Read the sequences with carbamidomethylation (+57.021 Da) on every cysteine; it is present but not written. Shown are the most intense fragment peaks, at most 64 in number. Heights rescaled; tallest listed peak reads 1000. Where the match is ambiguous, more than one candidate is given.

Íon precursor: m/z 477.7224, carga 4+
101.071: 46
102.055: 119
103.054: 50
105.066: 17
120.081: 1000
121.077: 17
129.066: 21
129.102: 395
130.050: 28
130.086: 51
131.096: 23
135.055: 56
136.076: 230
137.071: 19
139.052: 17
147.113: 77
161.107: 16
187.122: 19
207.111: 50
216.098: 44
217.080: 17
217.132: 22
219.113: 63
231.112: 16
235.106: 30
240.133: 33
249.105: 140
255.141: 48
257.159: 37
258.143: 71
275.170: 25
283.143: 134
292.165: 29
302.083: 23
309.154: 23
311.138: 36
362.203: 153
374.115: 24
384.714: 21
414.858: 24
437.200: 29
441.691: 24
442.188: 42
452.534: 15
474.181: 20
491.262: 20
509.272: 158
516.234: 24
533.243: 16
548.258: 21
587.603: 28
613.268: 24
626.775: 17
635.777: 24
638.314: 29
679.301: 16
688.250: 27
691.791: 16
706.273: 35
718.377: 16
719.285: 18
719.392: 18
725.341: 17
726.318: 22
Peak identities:
- 101.071: imm. Q
- 102.055: imm. E
- 120.081: imm. F
- 129.102: y1-H2O
- 130.086: y1-NH3
- 136.076: imm. Y
- 147.113: y1
- 207.111: int. FS-CO
- 216.098: int. SQ
- 217.080: int. SE
- 235.106: int. FS
- 255.141: y4++
- 257.159: y2-H2O
- 258.143: y2-NH3
- 275.170: y2
- 283.143: a2
- 292.165: int. YK
- 311.138: b2
- 362.203: y3
- 491.262: y4-H2O
- 509.272: y4
- 516.234: b12+++
- 533.243: y13+++
- 587.603: y14+++
- 626.775: b10-H2O++
- 635.777: b10++
- 638.314: y5
- 679.301: b5-H2O
- 691.791: b11-NH3++
- 725.341: y6
- 726.318: y12-H2O++
Matches:
- FYKEEEKNDSEFSQK	0.99
Elemental formula: C84H122N20O31
Precursor error: +1.1 ppm
Explained intensity: 76%
Bonds covered: 8 of 14
Taxon: Physcomitrium patens
Order not fixed by the main ion series: K3-D9

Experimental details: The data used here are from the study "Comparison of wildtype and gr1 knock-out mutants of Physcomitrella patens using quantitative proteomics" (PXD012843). This sample is of Physcomitrium patens origin. Recorded for this sample: material: protonema; treatment: low light; mixed genotypes: wild type background (plastid roGFP2 sensor line) and gr1 knockout. Proteolytic enzyme: trypsin. Instrument: Q Exactive; fragmentation: HCD.